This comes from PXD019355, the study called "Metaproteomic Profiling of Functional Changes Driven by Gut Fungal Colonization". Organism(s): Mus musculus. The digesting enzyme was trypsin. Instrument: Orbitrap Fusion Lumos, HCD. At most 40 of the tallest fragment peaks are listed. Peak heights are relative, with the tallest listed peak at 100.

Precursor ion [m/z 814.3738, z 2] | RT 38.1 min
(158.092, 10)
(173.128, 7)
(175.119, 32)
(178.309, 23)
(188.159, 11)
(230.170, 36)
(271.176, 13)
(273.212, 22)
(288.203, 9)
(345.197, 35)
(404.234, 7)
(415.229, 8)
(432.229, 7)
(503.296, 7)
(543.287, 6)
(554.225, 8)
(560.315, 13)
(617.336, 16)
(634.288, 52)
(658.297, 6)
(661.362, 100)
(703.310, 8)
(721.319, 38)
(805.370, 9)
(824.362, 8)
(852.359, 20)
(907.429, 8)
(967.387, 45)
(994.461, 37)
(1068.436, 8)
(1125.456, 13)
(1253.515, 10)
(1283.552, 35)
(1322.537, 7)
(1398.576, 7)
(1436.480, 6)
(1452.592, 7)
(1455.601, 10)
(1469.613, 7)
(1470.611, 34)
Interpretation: [TMT6plex]-DSSDSMDTGAGSIR
Match confidence: very strong
PTMs: a TMT 6/10/11-plex tag on the N-terminus
Chemical formula: C60[13C]4H107N18[15N]O28S
Calculated mass: 1626.7358 Da
Mass error: -1.7 ppm
Bonds covered: 11 of 13
Organism: Mus musculus
Measured neutral mass: 1626.733 Da
Order not shown by the fragments: S3-D4, A10-G11
Assigned peaks: 175.12 (y1), 288.20 (y2), 503.30 (y5), 560.32 (y6), 661.36 (y7), 907.43 (y9), 994.46 (y10), 1283.55 (y13), 345.20 (b1), 432.23 (b2), 634.29 (b4), 721.32 (b5), 852.36 (b6), 967.39 (b7), 1068.44 (b8), 1125.46 (b9), 1253.52 (b11), 158.09 (y1-NH3), 271.18 (y2-NH3), 415.23 (y4-NH3), 543.29 (y6-NH3), 703.31 (b5-H2O), 1322.54 (b12-H2O), 404.23 (a2), 824.36 (a6), 805.37 (p-H2O^2), 230.17 (tag ion)